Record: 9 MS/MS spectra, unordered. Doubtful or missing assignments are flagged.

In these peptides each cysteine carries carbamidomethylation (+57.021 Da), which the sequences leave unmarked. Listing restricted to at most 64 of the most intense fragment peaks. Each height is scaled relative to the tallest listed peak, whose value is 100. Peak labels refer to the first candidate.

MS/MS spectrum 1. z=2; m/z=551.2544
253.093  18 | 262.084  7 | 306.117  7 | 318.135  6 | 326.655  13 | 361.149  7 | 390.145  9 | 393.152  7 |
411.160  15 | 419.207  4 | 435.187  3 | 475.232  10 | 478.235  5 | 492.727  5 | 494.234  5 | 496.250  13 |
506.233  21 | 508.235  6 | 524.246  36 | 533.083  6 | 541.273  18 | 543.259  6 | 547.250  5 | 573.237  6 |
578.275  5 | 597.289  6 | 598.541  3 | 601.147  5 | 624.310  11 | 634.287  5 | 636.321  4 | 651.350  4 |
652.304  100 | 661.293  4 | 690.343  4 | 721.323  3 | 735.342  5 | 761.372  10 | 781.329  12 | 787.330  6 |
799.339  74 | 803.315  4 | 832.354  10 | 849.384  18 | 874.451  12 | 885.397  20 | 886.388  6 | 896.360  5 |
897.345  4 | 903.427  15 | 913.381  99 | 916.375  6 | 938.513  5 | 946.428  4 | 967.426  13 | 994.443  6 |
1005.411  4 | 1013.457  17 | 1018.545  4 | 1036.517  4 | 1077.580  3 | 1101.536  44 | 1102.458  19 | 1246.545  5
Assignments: 253.093 is b2 +DH, 411.160 is b4 +AS, 524.246 is b5 +I, 652.304 is b6 +Q, 326.655 is b6^2, 799.339 is b7 +M(+15.99), 913.381 is b8 +N, 306.117 is b3-18, 393.152 is b4-18, 506.233 is b5-18, 634.287 is b6-18, 735.342 is b7-64, 781.329 is b7-18, 849.384 is b8-64, 896.360 is b8-17, 994.443 is b9-18, 496.250 is a5, 624.310 is a6, 262.084 is internal M(+15.99)N, 390.145 is internal QM(+15.99)N
Sequences that fit:
1. DHASIQM(+15.99)NVA (firm)

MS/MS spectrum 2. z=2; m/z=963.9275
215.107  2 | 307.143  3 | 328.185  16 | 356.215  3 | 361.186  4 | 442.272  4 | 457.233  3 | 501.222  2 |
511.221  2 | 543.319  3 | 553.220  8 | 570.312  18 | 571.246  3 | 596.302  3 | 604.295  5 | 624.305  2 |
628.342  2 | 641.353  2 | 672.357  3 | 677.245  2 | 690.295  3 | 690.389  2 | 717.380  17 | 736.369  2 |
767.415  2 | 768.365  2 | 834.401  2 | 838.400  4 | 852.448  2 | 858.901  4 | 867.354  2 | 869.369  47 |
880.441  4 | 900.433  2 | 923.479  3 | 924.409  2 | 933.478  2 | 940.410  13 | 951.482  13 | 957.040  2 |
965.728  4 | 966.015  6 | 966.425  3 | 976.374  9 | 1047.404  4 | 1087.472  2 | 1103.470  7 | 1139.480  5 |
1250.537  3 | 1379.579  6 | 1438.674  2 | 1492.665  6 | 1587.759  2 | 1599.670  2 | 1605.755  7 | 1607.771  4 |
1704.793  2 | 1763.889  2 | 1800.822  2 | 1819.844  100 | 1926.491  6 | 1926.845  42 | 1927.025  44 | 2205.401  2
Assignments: 307.143 is y2 +CK, 501.222 is y4 +GH, 976.374 is y7 +PW(+31.99)C, 1047.404 is y8 +A, 1599.670 is y12, 328.185 is b3 +DVL, 570.312 is b5 +IE, 717.380 is b6 +F, 880.441 is b7 +Y, 951.482 is b8 +A, 933.478 is b8-18, 852.448 is a7, 923.479 is a8, 1926.845 is prec
Sequences that fit:
1. DVLIEFYAPW(+31.99)CGHCK (good)

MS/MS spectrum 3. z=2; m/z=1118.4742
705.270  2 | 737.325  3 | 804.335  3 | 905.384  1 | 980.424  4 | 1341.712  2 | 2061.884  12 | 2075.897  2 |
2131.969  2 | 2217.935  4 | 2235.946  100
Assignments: 737.325 is y6, 980.424 is y8 +GW, 2061.884 is y17, 705.270 is b6, 804.335 is b7 +V, 905.384 is b8 +T, 2235.946 is prec
Sequences that fit:
1. SSPCCIVTSTYGWTANM(+15.99)ER (good)

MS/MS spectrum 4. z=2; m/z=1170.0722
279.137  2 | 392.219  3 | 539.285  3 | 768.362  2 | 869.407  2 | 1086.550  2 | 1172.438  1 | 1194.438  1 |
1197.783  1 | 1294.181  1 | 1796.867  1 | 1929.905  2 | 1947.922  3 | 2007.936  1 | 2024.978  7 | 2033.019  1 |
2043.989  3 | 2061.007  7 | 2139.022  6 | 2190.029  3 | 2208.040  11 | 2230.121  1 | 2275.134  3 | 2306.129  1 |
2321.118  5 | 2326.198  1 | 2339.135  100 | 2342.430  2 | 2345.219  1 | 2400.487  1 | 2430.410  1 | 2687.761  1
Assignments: 279.137 is y2 +M(+15.99)L, 392.219 is y3 +I, 539.285 is y4 +F, 768.362 is y6 +ND, 869.407 is y7 +T, 2024.978 is y18, 2139.022 is y19 +N, 1947.922 is b18, 2061.007 is b19 +I, 2208.040 is b20 +M(+15.99), 2007.936 is y18-17, 1929.905 is b18-18, 2043.989 is b19-17, 2190.029 is b20-18, 2033.019 is a19, 2339.135 is prec
Sequences that fit:
1. SINPLGGFVHYGEVTNDFIM(+15.99)L (good)

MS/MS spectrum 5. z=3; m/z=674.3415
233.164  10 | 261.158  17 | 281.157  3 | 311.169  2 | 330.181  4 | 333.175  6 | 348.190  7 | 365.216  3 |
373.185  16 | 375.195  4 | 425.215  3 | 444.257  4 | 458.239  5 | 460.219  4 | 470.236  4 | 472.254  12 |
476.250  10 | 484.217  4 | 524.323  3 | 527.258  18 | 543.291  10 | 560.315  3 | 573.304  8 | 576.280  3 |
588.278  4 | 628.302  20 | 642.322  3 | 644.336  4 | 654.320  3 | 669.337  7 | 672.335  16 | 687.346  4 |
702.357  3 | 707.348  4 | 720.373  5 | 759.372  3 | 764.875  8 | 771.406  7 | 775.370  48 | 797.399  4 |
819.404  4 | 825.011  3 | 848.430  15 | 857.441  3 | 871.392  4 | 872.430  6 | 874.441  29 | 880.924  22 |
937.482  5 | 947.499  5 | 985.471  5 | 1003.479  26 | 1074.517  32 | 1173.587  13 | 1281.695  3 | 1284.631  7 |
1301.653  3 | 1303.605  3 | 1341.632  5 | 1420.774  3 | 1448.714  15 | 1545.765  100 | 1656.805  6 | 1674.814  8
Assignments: 628.302 is y6, 775.370 is y7 +F, 874.441 is y8 +V, 1003.479 is y9 +E, 1074.517 is y10 +A, 1173.587 is y11 +V, 1301.653 is y12 +Q, 1448.714 is y13 +F, 1545.765 is y14 +P, 880.924 is y16^2 +SQ, 937.482 is y17^2 +L, 261.158 is b2 +FL, 348.190 is b3 +S, 476.250 is b4 +Q, 573.304 is b5 +P, 720.373 is b6 +F, 848.430 is b7 +Q, 947.499 is b8 +V, 985.471 is y9-18, 1284.631 is y12-17, 642.322 is y12-18^2, 764.875 is y14-17^2, 1656.805 is y15-17, 872.430 is y16-17^2, 330.181 is b3-18, 458.239 is b4-18, 702.357 is b6-18, 233.164 is a2, 460.219 is internal SQPF
Sequences that fit:
1. FLSQPFQVAEVFT(-18.01)GHM(+15.99)GK (fair)

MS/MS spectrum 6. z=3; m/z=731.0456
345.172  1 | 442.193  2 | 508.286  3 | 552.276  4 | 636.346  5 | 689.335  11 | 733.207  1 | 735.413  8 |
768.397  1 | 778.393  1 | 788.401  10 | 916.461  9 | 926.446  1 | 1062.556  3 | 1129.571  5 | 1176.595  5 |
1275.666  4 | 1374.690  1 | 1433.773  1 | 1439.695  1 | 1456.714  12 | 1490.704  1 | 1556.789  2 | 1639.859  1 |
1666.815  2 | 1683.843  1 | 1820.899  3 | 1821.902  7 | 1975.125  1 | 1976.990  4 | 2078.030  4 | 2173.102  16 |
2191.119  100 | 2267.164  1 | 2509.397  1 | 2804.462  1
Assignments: 552.276 is y4, 689.335 is y5 +H, 345.172 is y5^2, 788.401 is y6 +V, 916.461 is y7 +Q, 1129.571 is y9 +NV, 1456.714 is y12 +PTE, 778.393 is y13^2 +V, 1683.843 is y14 +Q, 1820.899 is y15 +H, 1976.990 is y17 +GV, 2078.030 is y18 +T, 508.286 is b5, 636.346 is b6 +Q, 735.413 is b7 +V, 1062.556 is b10 +PTE, 1176.595 is b11 +N, 1275.666 is b12 +V, 1639.859 is b15 +QVH, 1439.695 is y12-17, 1666.815 is y14-17, 2191.119 is prec, 442.193 is internal PTEN, 1821.902 is y15 13C
Sequences that fit:
1. LTGVHQVPTENVQVHFTER (firm)

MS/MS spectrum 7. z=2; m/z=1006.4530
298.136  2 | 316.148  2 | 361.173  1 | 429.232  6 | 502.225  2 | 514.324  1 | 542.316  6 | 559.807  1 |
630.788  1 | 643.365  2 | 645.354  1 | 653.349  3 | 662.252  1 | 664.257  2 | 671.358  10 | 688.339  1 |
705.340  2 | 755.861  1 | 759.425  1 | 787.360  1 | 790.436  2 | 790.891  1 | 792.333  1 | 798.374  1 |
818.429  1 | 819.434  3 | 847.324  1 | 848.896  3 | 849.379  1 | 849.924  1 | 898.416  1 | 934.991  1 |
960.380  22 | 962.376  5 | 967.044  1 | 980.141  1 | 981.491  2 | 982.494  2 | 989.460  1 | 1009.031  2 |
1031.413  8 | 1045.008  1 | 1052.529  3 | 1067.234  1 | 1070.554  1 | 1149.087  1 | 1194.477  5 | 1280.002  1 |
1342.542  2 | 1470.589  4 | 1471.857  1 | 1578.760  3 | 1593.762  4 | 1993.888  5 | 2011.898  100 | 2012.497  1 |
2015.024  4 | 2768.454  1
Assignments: 847.324 is y6, 960.380 is y7 +P(+15.99), 1031.413 is y8 +A, 1194.477 is y9 +Y, 1470.589 is y11 +EF, 792.333 is y12^2 +L, 898.416 is y14^2 +VL, 316.148 is b3 +DTV, 429.232 is b4 +L, 542.316 is b5 +L, 671.358 is b6 +E, 818.429 is b7 +F, 981.491 is b8 +Y, 1052.529 is b9 +A, 298.136 is b3-18, 653.349 is b6-18, 514.324 is a5, 643.365 is a6, 790.436 is a7, 2011.898 is prec, 982.494 is b8 13C
Sequences that fit:
1. DTVLLEFYAP(+15.99)WCGHCK (tentative)
2. DTVLLEFYAPW(+15.99)CGHCK (speculative)
Positional isomers that this scan does not fully resolve.

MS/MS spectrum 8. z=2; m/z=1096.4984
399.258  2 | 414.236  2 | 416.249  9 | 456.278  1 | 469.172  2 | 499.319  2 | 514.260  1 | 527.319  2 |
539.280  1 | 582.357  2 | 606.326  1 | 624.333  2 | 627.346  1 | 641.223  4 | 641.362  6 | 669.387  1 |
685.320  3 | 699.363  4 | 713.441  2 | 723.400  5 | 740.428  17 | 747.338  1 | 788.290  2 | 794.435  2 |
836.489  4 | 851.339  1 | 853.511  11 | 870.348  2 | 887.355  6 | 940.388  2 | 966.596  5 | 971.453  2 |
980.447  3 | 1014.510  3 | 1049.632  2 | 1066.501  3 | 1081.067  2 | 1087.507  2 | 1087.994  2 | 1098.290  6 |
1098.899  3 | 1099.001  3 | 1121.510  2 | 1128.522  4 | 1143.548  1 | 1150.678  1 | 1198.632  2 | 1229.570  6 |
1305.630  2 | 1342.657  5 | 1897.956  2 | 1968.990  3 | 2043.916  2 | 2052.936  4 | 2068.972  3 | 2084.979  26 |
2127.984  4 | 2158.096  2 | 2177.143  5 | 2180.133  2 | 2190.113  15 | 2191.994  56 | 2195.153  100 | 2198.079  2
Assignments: none made
Sequences that fit: unknown

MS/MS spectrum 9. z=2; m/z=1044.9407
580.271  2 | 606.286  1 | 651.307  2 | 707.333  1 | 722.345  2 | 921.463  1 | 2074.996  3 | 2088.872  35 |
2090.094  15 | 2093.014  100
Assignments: none made
Sequences that fit: no reliable match

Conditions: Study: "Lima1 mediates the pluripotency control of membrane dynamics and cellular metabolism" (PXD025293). Sample species: Mus musculus. The sample was digested using trypsin. Instrument = timsTOF Pro. Note that fragments of known charge are reported as if singly charged.